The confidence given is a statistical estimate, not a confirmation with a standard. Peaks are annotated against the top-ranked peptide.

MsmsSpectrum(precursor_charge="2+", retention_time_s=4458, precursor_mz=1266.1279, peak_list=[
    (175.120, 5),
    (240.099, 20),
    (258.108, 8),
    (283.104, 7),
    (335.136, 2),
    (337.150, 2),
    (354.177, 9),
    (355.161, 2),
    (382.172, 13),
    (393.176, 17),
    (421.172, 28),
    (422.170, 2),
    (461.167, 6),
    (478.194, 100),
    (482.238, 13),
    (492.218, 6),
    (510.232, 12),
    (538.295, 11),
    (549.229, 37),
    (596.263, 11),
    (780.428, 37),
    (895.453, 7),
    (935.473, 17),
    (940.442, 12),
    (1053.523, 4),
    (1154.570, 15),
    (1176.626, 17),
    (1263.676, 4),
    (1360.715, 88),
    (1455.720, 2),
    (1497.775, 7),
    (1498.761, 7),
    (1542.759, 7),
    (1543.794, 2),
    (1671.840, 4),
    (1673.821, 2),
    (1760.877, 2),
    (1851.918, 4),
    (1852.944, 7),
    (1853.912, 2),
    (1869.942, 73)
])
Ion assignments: 175.120 (y1 +R), 538.295 (y4 +YIS), 780.428 (y6 +LE), 895.453 (y7 +D), 1176.626 (y10 +PAI), 1360.715 (y12 +PS), 1497.775 (y13 +H), 1671.840 (y15 +SS), 1869.942 (y17 +PT), 935.473 (y17++), 258.108 (b2 +(ac)-TN), 421.172 (b3 +Y), 478.194 (b4 +G), 549.229 (b5 +A), 1851.918 (y17-H2O), 240.099 (b2-H2O), 461.167 (b4-NH3), 393.176 (a3), 335.136 (internal-NYG), 510.232 (internal-PTSSH)
Sequence: (ac)-TNYGAIPTSSHPSPAIDLEYISR [0.99]
Formula: C112H171N29O38
Calculated monoisotopic mass: 2530.2340 Da
Matched intensity: 80%
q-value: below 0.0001
Residues the ladder does not order: T1-N2, P7-T8, P12-S13, P14-I16, L18-E19, Y20-S22

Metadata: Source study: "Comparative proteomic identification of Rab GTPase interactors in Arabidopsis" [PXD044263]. The sample material stems from Arabidopsis thaliana. The sample: strain: Col-0; material: roots; treatment: naphthyl acetic acid; dose: 5 µM; time: 3 days after treatment (17 days growth); medium: 0.3x Murashige and Skoog, 1% sucrose, liquid; extract: anti-GFP co-immunoprecipitation of crosslinked microsomes. Digest: trypsin. Data acquired on Q Exactive.